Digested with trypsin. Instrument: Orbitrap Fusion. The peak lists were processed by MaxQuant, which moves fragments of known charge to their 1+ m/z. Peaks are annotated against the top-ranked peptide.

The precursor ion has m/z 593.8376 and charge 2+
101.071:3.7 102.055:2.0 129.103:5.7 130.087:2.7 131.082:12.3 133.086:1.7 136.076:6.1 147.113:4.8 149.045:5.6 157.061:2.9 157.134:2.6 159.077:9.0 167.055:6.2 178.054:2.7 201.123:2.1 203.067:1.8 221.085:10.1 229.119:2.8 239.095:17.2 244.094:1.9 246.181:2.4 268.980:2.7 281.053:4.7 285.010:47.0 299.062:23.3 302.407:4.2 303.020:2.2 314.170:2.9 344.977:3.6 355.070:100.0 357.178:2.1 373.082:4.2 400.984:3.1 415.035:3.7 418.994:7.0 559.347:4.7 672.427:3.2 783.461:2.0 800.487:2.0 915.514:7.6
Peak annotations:
ion	m/z
y1	147.113
y2	246.181
y5	559.347
y6	672.427
y7	800.487
y8	915.514
b2	159.077
y1-H2O	129.103
y1-NH3	130.087
y7-NH3	783.461
a2	131.082
Imm-Q	101.071
Imm-E	102.055
Leading candidate: SALDQLAEIVK [firm]
PTMs: none; Explained intensity: 18%; Observed mass: 1185.661 Da; Residues the ladder does not order: S1-A2, A7-I9